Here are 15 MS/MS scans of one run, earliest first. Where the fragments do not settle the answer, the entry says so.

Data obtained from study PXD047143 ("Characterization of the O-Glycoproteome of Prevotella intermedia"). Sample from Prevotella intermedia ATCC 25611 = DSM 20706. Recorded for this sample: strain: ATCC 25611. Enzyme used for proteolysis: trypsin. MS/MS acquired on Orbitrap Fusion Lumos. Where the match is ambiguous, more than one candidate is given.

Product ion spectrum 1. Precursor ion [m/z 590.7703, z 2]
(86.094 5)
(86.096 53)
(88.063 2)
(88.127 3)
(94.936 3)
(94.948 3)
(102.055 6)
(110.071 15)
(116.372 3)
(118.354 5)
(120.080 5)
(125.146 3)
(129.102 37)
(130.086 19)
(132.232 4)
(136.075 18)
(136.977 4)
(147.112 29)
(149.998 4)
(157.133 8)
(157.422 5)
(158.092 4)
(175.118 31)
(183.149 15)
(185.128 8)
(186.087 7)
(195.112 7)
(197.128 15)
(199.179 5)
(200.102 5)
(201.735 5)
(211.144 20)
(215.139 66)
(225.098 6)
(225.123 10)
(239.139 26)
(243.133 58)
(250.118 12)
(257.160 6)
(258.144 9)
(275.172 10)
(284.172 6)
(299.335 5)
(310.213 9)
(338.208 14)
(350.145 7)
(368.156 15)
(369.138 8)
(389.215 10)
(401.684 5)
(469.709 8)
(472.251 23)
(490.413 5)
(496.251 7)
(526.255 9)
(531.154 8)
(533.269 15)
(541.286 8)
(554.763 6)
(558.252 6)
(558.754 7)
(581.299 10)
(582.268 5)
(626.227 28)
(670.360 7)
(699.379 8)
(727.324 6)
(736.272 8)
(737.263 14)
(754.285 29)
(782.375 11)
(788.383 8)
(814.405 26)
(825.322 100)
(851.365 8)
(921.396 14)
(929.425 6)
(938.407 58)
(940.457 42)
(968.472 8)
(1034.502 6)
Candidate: ELIAQC[+119.0041]EQK, 85%
PTMs: cysteinylation on C6
Precursor error: -0.3 ppm
Bond coverage: 6 of 8
Observed mass: 1179.526 Da
Matched peaks: y6 825.322; a2 215.139; y7 938.407; b2 243.133; imm(L/I) 86.096; y1-H2O 129.102; y1 147.112; y5 754.285; y4 626.227; y1-NH3 130.086; y5-NH3 737.263; b3-H2O 338.208; y2 275.172; b2-H2O 225.123; y2-NH3 258.144; int IA 185.128; y5-H2O 736.272; int IA-CO 157.133; y7(2+) 469.709; a1 102.055; y2-H2O 257.160; int AQ 200.102

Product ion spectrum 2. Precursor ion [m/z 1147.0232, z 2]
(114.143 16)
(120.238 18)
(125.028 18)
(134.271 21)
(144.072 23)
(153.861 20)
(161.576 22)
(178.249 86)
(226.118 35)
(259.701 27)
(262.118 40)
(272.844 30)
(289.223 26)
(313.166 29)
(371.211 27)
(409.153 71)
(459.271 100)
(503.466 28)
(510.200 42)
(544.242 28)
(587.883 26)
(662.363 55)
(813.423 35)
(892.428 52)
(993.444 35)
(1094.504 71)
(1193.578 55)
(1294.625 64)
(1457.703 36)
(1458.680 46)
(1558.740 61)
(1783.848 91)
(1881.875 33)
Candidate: NFM[+15.9949]TPQTYTVTSEDGQW[+15.9949]KK, 70%
Observed mass: 2292.032 Da
Matched peaks: y3-H2O 459.271; y15 1783.848; y9 1094.504; b3 409.153; y11 1294.625; y13 1558.740; y10 1193.578; y5 662.363; y15(2+) 892.428; b4 510.200; b2 262.118; y12 1457.703; int PQ 226.118

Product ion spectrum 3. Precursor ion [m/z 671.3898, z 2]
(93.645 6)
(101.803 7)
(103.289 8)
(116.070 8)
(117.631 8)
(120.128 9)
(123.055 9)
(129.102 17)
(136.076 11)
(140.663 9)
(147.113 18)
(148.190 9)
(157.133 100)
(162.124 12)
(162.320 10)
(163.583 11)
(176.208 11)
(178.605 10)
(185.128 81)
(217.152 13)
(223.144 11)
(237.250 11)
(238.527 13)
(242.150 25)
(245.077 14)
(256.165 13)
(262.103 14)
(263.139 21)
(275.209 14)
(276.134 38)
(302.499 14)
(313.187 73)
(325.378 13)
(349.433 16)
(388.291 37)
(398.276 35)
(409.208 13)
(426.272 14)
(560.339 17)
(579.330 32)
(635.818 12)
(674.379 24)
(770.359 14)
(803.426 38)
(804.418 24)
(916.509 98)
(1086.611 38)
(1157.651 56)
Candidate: AIAGILENGN[+0.9840]LKK, 95%
PTMs: deamidation on N10
Precursor error: -1.0 ppm
Bond coverage: 10 of 12
Observed mass: 1340.765 Da
Matched peaks: a2 157.133; y8 916.509; b2 185.128; b4 313.187; y11 1157.651; y7 803.426; y10 1086.611; y3 388.291; a5 398.276; y11(2+) 579.330; int IAG 242.150; y6 674.379; y1 147.113; y5 560.339; y1-H2O 129.102; b5 426.272; y2 275.209; b3 256.165

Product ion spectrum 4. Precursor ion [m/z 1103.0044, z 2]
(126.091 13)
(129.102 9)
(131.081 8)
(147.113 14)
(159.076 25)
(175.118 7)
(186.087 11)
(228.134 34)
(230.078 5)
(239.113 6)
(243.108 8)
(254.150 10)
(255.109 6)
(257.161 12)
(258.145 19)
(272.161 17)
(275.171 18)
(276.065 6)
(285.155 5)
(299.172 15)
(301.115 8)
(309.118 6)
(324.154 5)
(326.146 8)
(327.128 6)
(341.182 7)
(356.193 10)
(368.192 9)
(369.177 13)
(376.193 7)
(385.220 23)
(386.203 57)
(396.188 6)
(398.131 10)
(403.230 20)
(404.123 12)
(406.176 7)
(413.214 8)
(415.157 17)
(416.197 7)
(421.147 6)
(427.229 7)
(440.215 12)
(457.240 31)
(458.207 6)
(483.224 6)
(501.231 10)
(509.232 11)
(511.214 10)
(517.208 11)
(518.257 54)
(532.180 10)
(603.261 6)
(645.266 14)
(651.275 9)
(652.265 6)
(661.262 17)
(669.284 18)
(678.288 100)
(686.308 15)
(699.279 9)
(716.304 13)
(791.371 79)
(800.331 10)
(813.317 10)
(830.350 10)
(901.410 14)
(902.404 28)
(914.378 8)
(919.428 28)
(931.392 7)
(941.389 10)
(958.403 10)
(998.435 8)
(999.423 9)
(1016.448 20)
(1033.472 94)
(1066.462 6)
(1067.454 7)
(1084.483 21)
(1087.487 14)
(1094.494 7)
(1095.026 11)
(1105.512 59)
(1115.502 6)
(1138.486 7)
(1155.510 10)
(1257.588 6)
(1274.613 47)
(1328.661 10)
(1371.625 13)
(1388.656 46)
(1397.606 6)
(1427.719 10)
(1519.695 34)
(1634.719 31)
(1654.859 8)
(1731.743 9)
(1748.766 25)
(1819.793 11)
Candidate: SALNANDMNK[+42.0106]ANQLC[+57.0215]DQQK, 90%
PTMs: acetylation on K10 and carbamidomethylation on C15
Precursor error: -0.3 ppm
Bond coverage: 16 of 18
Observed mass: 2203.994 Da
Matched peaks: y5 678.288; y8 1033.472; y6 791.371; b4 386.203; y4 518.257; y10 1274.613; y11 1388.656; int LN 228.134; y12 1519.695; y13 1634.719; b5 457.240; y7-NH3 902.404; y7 919.428; y14 1748.766; b2 159.076; y3-H2O 385.220; y8-NH3 1016.448; y3 403.230; y2-NH3 258.145; y2 275.171; b7-NH3 669.284; b3 272.161; y5-NH3 661.262; int NAND 415.157; b7 686.308; int ALN 299.172; y9-NH3 1087.487; y7-H2O 901.410; y1 147.113; imm(K(ac)-NH3) 126.091; y11-NH3 1371.625; b4-NH3 369.177; int C[+57.0215]DQ 404.123; b5-NH3 440.215; y2-H2O 257.161; int NA 186.087; int QLC[+57.0215]D 517.208; y15 1819.793; b3-H2O 254.150; int C[+57.0215]DQQ 532.180; int NK[+42.0106]A 356.193; b11-NH3 1155.510; y4-NH3 501.231; y14-NH3 1731.743; b4-H2O 368.192; y1-H2O 129.102; int NQ 243.108; a2 131.081; int AND 301.115; int LNAN 413.214; b9 931.392; int ANQL 427.229; int MNK[+42.0106] 416.197; p-NH3(2+) 1094.494; int C[+57.0215]D 276.065; y10-NH3 1257.588; b13-NH3 1397.606; int ND 230.078; int NK[+42.0106] 285.155

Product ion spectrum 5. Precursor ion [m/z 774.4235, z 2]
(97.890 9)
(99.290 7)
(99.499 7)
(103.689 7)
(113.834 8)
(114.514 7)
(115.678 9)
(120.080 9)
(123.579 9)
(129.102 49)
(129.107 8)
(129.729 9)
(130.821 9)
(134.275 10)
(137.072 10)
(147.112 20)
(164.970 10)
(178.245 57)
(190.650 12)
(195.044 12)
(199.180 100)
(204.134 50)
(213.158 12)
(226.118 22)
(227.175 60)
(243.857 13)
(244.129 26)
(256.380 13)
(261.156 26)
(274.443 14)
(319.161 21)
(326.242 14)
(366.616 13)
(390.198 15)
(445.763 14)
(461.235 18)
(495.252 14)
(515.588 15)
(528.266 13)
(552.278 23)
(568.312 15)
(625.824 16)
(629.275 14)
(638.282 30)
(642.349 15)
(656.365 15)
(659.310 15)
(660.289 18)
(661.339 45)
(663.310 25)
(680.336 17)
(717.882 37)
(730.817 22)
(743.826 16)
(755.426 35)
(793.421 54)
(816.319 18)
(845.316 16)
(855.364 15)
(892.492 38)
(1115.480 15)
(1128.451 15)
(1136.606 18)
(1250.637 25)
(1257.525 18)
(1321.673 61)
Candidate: ILADGK[+58.0055]VLQGSFNK, 65%
Observed mass: 1546.832 Da
Matched peaks: a2 199.180; y12 1321.673; b2 227.175; y7 793.421; y1-H2O 129.102; y12(2+) 661.339; y8 892.492; y13(2+) 717.882; b7 755.426; y2 261.156; y2-NH3 244.129; y6-NH3 663.310; y11 1250.637; y5 552.278; y1 147.112; y6 680.336; y11(2+) 625.824; y10(2+) 568.312; b6 656.365; y4 495.252; int VL 213.158; imm(F) 120.080

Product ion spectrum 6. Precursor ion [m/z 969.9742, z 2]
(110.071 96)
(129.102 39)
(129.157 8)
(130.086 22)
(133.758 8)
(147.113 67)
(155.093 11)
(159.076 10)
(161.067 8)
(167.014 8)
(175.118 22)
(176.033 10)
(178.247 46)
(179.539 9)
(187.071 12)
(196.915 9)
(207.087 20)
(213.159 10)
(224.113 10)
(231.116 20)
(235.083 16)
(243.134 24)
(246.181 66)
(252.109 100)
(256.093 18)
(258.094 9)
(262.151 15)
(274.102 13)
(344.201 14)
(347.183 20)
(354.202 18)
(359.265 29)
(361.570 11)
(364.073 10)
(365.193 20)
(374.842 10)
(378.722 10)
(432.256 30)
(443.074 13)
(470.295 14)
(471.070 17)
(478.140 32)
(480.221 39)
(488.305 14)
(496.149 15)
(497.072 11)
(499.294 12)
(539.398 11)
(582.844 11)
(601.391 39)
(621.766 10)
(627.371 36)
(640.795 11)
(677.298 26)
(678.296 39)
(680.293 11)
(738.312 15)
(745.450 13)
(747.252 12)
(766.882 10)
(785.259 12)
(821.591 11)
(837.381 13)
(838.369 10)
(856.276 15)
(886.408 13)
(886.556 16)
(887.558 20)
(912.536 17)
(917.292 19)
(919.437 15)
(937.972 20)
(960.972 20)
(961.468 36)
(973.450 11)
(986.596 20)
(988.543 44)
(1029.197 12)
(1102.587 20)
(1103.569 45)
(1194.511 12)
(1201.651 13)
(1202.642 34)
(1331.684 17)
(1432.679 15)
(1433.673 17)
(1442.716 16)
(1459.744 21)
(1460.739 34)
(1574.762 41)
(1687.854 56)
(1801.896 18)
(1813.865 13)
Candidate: HNLDQEVN[+0.9840]NESLIGLSR, 80%; alternatively HNLDQ[+0.9840]EVNNESLIGLSR, 10%
Observed mass: 1937.934 Da
Matched peaks (best match): b2 252.109; imm(H) 110.071; y15 1687.854; y10 1103.569; y9 988.543; y14 1574.762; b4 480.221; p-NH3(2+) 961.468; y11 1202.642; y13 isotope 1460.739; y4 432.256; y1 175.118; y13 1459.744; b3 365.193; b3-H2O 347.183; p-H2O(2+) 960.972; y16 1801.896; y12 1331.684; b2-NH3 235.083; y13-NH3 1442.716; y2 262.151; y7 745.450; b10 1194.511; a2 224.113

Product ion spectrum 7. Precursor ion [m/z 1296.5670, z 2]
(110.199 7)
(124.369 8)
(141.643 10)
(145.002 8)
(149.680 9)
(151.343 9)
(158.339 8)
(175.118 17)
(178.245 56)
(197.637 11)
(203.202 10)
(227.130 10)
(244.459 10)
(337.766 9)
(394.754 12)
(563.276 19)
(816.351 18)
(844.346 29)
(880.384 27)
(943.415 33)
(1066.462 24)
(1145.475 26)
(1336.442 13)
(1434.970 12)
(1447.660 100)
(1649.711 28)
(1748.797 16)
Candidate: GVEEEYHVSDPNAVWGMESTEAR, 90%
PTMs: none
Precursor error: -1.5 ppm
Bond coverage: 7 of 22
Observed mass: 2591.119 Da
Matched peaks: y13 1447.660; b8 943.415; b7 844.346; y15 1649.711; y8 880.384; b10 1145.475; y9 1066.462; y5 563.276; y15-H2O(2+) 816.351; y1 175.118; y16 1748.797

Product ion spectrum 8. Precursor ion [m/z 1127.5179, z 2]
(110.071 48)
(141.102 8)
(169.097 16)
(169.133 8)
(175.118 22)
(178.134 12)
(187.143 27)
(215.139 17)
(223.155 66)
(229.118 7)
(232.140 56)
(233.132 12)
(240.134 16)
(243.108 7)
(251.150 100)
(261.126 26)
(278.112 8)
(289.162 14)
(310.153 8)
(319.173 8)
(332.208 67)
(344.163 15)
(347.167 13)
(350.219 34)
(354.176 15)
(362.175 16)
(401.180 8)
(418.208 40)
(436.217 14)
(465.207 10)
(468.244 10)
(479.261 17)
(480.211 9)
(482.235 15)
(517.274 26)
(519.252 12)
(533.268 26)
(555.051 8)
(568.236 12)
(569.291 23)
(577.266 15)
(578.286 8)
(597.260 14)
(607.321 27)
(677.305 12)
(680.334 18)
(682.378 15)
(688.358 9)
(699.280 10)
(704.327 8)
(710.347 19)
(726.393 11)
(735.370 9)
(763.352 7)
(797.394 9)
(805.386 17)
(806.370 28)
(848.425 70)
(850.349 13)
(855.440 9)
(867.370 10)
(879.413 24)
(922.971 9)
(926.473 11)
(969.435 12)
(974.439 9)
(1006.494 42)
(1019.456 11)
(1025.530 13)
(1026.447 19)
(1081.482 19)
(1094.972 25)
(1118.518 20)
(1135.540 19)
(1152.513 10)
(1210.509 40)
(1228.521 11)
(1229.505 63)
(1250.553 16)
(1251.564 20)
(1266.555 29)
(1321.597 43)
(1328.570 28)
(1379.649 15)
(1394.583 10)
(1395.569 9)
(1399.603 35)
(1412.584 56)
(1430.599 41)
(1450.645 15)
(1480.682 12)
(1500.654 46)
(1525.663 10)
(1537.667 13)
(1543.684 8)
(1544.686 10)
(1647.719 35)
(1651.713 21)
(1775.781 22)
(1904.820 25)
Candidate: HLVEQFTAVTC[+57.0215]TW[+3.9949]C[+57.0215]PTGSR, 90%
PTMs: carbamidomethylation on C11, oxidation to kynurenine on W13 and carbamidomethylation on C14
Precursor error: -4.2 ppm
Bond coverage: 13 of 18
Observed mass: 2253.021 Da
Matched peaks: b2 251.150; b3-H2O 332.208; a2 223.155; y10 1229.505; imm(H) 110.071; y13 1500.654; y12 1399.603; y14 1647.719; b3 350.219; y11 1328.570; b5 607.321; y5 517.274; y16 1904.820; y15 1775.781; y1 175.118; p-H2O(2+) 1118.518; b4 479.261; b9 1025.530; y7-NH3 850.349; y6 677.305; b8 926.473; y7 867.370; b7 855.440; y3 319.173

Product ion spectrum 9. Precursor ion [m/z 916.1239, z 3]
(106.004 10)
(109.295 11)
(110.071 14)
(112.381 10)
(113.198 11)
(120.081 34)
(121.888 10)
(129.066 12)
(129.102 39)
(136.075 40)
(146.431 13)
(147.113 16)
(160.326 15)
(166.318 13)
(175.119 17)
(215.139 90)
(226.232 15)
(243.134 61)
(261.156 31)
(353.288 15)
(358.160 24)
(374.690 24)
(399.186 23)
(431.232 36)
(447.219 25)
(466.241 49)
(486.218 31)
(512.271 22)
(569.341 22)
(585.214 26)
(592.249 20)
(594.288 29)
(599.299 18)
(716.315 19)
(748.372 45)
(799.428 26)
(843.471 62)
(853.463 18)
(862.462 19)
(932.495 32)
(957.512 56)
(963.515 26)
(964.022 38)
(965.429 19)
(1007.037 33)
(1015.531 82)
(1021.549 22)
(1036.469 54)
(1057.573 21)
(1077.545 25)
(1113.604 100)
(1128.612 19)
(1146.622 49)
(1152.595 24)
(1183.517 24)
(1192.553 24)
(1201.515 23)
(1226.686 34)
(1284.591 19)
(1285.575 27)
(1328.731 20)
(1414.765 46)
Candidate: HTNLPANLATIGQETFAENQFADNK at M+2, 90%
PTMs: none
Bond coverage: 12 of 24
Observed mass: 2745.350 Da (M+2 peak)
Matched peaks: b10-H2O 1015.531; y9 1036.469; b4 466.241; b11 1146.622; b7 748.372; y1-H2O 129.102; b8(2+) 431.232; imm(F) 120.081; b9 932.495; y2 261.156; y5 594.288; y4 447.219; b7(2+) 374.690; y8 965.429; b11-H2O 1128.612; y11 1284.591; y1 147.113; imm(H) 110.071

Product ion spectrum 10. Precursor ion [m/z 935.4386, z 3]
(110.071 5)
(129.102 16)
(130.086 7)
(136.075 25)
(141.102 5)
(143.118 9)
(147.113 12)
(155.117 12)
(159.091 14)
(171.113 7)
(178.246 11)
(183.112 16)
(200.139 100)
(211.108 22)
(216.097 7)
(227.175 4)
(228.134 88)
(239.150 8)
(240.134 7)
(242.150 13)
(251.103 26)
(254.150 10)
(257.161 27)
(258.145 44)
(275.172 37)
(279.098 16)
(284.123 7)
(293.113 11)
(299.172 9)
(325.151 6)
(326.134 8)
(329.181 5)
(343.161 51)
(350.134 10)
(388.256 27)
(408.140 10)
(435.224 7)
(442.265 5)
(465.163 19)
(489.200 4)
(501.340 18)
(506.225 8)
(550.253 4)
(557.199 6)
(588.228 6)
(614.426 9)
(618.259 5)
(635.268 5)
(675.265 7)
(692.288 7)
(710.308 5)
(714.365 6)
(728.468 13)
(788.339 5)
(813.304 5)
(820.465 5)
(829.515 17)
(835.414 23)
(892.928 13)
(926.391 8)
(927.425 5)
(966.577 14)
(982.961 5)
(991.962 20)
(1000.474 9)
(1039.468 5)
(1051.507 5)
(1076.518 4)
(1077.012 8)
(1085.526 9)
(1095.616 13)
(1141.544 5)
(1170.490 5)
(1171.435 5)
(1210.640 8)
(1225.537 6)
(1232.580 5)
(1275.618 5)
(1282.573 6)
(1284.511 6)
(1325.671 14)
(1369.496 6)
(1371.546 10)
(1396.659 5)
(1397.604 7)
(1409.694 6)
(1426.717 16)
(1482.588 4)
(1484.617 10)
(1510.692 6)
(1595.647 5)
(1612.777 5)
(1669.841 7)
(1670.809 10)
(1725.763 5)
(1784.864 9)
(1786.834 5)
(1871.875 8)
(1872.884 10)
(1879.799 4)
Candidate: NLDYEGIQSN[+0.9840]GWTDDEHTNLLIQK, 98%
PTMs: deamidation on N10
Precursor error: +0.1 ppm
Bond coverage: 21 of 23
Observed mass: 2803.294 Da
Matched peaks: a2 200.139; b2 228.134; b3 343.161; y2-NH3 258.145; y2 275.172; y3 388.256; y2-H2O 257.161; int DY-CO 251.103; imm(Y) 136.075; y14(2+) 835.414; b2-NH3 211.108; y17-NH3(2+) 991.962; int DYEG 465.163; y4 501.340; y7 829.515; y12 1426.717; int DY 279.098; y1-H2O 129.102; imm(W) 159.091; y8 966.577; y11 1325.671; y15(2+) 892.928; y9 1095.616; y6 728.468; int IQ 242.150; y1 147.113; int YE 293.113; int YEG 350.134; y16 isotope 1872.884; int DYE 408.140; y5 614.426; int GIQ 299.172; y19(2+) 1085.526; int GI-CO 143.118; y17(2+) 1000.474; y19-NH3(2+) 1077.012; y10 1210.640; y16 1871.875; b3-NH3 326.134; b4 506.225; b6 692.288; y1-NH3 130.086; b6-NH3 675.265; int QS 216.097; int GI 171.113; b3-H2O 325.151; y12-NH3 1409.694; b5 635.268; imm(H) 110.071; int TNLL 442.265; int IQS 329.181; int LL 227.175; b4-NH3 489.200; y19-H2O(2+) 1076.518

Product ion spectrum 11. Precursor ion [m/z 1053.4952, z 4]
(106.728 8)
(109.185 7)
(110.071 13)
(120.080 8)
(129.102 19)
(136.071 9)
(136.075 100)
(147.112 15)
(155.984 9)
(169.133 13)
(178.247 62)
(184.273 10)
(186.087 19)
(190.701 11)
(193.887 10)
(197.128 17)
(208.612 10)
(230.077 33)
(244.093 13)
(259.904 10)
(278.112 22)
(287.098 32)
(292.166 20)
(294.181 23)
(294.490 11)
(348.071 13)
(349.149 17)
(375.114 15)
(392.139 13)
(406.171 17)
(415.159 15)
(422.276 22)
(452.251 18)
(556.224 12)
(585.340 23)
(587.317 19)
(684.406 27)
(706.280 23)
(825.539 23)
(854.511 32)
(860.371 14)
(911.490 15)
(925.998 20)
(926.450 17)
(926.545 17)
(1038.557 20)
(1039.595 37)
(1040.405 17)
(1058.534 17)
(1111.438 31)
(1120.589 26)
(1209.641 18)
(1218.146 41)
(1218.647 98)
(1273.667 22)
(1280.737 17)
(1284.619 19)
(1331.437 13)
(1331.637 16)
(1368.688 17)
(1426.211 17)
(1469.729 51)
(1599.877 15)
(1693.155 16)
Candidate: NDGAGQYGYNAYSN[+0.9840]GDQPVYNIHNSMVQLNAGIVYKFK, 40%; alternatively NDGAGQYGYNAYSNGDQPVYN[+0.9840]IHNSMVQLNAGIVYKFK, 10%; alternatively NDGAGQYGYNAYSNGDQ[+0.9840]PVYNIHNSMVQLNAGIVYKFK, 10%; alternatively NDGAGQYGYNAYSNGDQPVYNIHN[+0.9840]SMVQLNAGIVYKFK, 10%
Observed mass: 4209.952 Da
Matched peaks (best match): imm(Y) 136.075; y21(2+) isotope 1218.647; y21(2+) 1218.146; y9 1039.595; b2 230.077; y7 854.511; b3 287.098; b11 1111.438; y5 684.406; y2 294.181; b7 706.280; y4 585.340; y3 422.276; int YN 278.112; y22-NH3(2+) 1273.667; y18(2+) 1038.557; int YK 292.166; int GQ 186.087; int PVYNI 587.317; y1-H2O 129.102; y21-NH3(2+) 1209.641; int PV 197.128; int GQY 349.149; b10 1040.405; y11 1280.737; int GQYG 406.171; int SN[+0.9840]GD 375.114; b5 415.159; y1 147.112; imm(H) 110.071; int PV-CO 169.133; int DQ 244.093; imm(F) 120.080

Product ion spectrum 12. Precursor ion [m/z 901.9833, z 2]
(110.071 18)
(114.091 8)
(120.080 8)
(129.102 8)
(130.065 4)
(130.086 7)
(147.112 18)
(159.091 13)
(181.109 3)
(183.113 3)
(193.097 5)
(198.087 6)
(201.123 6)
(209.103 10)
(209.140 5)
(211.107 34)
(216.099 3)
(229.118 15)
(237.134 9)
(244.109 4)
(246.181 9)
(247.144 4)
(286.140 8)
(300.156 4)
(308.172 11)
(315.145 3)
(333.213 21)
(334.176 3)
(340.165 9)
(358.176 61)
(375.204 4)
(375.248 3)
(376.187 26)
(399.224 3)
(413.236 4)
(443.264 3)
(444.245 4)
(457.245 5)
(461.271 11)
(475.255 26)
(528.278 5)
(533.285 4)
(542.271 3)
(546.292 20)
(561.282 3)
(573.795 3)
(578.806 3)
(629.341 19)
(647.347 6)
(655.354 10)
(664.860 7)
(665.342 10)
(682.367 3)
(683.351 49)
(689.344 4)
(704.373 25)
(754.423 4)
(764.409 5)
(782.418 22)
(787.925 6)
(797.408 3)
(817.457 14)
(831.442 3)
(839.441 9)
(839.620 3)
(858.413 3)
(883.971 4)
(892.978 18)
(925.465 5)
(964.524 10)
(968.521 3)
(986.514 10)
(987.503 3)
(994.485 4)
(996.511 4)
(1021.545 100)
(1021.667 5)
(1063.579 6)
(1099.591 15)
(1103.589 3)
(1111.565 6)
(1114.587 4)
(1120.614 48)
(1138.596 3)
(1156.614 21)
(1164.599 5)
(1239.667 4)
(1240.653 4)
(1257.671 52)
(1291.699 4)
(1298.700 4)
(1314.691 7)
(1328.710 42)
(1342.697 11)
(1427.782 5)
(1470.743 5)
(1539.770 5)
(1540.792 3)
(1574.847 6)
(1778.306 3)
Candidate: [+42.0106]-VSFVAHVGFLGWQSVK, 80%
Observed mass: 1801.952 Da
Matched peaks: y9 1021.545; b3-H2O 358.176; y11 1257.671; b6 683.351; y10 1120.614; y12 1328.710; b2-H2O 211.107; b3 376.187; b4 475.255; y6 704.373; b7 782.418; b11 1156.614; y3 333.213; b5 546.292; y11(2+) 629.341; imm(H) 110.071; p-H2O(2+) 892.978; y1 147.112; b2 229.118; b10 1099.591; y7 817.457; imm(W) 159.091; b12 1342.697; int VAH 308.172; y4 461.271; y8 964.524; b9 986.514; int AH 209.103; b6-H2O 665.342; a6 655.354; y2 246.181; b8 839.441; int HV 237.134; a1 114.091; y1-H2O 129.102; imm(F) 120.080; y1-NH3 130.086; a12 1314.691; y12(2+) 664.860; int QS-H2O 198.087; a2 201.123; y14(2+) 787.925; y14 1574.847; y5 647.347; b4-H2O 457.245; int HV-CO 209.140; y13 1427.782; b13 1470.743; b14-H2O 1539.770; b7-H2O 764.409; b5-H2O 528.278; int GW 244.109; y11-NH3 1240.653; y4-NH3 444.245; int FV 247.144; a7 754.423; int GFLG 375.204; y11-H2O 1239.667; int WQ 315.145; int SFV 334.176; y10-NH3 1103.589; int AH-CO 181.109; int QS 216.099; b11-H2O 1138.596; y15(2+) 831.442; y4-H2O 443.264; b11(2+) 578.806

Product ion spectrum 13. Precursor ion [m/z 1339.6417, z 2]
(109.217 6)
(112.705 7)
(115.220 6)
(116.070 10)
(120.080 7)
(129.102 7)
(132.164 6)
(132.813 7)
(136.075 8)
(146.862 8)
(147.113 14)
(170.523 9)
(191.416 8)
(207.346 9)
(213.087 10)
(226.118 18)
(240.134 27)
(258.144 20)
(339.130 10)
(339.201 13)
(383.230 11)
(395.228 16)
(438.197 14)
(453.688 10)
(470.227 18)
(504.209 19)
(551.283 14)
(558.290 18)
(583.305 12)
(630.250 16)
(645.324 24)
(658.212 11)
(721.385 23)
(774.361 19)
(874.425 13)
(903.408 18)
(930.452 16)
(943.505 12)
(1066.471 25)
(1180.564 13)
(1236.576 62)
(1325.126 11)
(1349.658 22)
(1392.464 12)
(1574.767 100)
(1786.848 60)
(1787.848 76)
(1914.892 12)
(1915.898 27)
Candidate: no peptide assigned
Observed mass: 2677.269 Da

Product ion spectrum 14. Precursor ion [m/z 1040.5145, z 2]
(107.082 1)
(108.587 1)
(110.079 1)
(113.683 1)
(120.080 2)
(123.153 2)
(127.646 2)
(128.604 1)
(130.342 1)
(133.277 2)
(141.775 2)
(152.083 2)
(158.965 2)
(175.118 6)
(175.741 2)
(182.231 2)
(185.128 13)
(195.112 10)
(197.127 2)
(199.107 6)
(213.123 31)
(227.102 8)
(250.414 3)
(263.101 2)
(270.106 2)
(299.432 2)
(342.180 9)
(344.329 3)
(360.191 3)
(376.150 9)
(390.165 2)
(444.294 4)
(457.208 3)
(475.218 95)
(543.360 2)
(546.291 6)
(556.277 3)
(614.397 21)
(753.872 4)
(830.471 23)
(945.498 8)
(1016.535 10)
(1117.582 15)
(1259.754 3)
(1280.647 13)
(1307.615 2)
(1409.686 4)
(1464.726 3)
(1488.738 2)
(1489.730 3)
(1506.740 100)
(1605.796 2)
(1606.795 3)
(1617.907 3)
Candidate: [+26.0157]-VSFDVPEYTADTDAVGVLR, 75%
Observed mass: 2079.014 Da
Matched peaks: y14 1506.740; b4 475.218; b2 213.123; y8 830.471; y6 614.397; y11 1117.582; y12 1280.647; a2 185.128; y10 1016.535; b2-H2O 195.112; b3-H2O 342.180; y9 945.498; int PE 227.102; y1 175.118; int PE-CO 199.107; y13 1409.686; y4 444.294; y14(2+) 753.872; b3 360.191; y14-H2O isotope 1489.730; y15 isotope 1606.795; b4-H2O 457.208; b5-H2O 556.277; y14-H2O 1488.738; int FD 263.101; y5 543.360; y15 1605.796; int PEY 390.165; int VP 197.127; imm(F) 120.080

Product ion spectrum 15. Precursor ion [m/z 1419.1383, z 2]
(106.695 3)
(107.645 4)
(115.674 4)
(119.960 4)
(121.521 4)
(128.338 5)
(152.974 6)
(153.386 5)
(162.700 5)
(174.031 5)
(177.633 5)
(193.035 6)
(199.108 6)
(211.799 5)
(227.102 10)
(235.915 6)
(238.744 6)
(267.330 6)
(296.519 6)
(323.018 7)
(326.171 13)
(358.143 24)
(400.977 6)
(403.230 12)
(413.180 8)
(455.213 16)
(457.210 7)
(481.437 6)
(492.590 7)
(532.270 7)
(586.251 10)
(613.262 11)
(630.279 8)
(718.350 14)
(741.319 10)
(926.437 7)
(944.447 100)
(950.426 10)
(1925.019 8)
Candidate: MPEVEYGFAGVC[+57.0215]YEFIPEWEAQGK at M+1, 90%
PTMs: carbamidomethylation on C12
Bond coverage: 7 of 23
Observed mass: 2836.262 Da (M+1 peak)
Matched peaks: y8 944.447; b3 358.143; int PEVE 455.213; y6 718.350; int PEV 326.171; y4 403.230; int PEWEA 613.262; int PE 227.102; int PEWEAQ 741.319; b5 586.251; int PEW 413.180; b4 457.210; y5 532.270; y8-H2O 926.437; int PE-CO 199.108